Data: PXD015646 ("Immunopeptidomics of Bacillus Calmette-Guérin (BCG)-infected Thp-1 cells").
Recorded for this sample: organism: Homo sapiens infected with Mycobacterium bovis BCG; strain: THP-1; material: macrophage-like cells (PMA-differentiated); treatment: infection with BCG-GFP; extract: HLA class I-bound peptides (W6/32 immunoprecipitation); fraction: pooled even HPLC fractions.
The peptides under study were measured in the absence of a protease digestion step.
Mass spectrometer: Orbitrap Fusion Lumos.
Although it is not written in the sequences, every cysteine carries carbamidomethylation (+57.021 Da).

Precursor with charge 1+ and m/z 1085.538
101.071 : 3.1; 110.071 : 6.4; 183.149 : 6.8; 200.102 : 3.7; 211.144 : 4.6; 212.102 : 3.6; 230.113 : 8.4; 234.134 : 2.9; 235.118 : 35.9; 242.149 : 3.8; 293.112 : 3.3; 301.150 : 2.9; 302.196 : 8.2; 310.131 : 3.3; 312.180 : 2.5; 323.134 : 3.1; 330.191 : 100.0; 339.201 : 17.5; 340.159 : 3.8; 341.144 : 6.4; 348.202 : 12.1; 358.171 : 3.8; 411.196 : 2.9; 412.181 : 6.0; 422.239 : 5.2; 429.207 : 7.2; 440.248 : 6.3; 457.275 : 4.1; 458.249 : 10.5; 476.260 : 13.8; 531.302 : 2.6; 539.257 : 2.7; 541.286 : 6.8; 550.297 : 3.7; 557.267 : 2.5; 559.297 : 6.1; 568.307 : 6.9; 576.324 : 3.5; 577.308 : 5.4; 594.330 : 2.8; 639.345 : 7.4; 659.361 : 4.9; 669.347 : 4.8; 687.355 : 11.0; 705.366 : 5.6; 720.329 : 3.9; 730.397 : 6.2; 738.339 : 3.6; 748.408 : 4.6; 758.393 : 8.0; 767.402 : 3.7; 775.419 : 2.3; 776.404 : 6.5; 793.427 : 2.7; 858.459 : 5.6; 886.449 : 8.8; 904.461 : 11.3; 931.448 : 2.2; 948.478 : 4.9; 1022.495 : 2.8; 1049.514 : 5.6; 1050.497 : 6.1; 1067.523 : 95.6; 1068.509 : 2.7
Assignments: 738.339 -> y6; 948.478 -> y8; 235.118 -> b2; 348.202 -> b3; 476.260 -> b4; 577.308 -> b5; 705.366 -> b6; 776.404 -> b7; 904.461 -> b8; 720.329 -> y6-H2O; 931.448 -> y8-NH3; 458.249 -> b4-H2O; 559.297 -> b5-H2O; 687.355 -> b6-H2O; 758.393 -> b7-H2O; 886.449 -> b8-H2O; 748.408 -> a7; 1067.523 -> prec-H2O; 1068.509 -> prec-NH3; 183.149 -> internal PI-CO; 200.102 -> internal QA; 211.144 -> internal PI; 212.102 -> internal QT-H2O; 230.113 -> internal QT; 242.149 -> internal IQ; 301.150 -> internal TQA; 339.201 -> internal PIQ; 340.159 -> internal QTQ-H2O; 358.171 -> internal QTQ; 429.207 -> internal QTQA; 440.248 -> internal PIQT; 568.307 -> internal PIQTQ; 639.345 -> internal PIQTQA; 101.071 -> Imm-Q; 110.071 -> Imm-H
Match: HPIQTQAQY
Est. probability: 99%
PTMs: none | Molecular formula: C48H72N14O15 | Monoisotopic mass: 1084.5302 Da | Intensity explained: 62% | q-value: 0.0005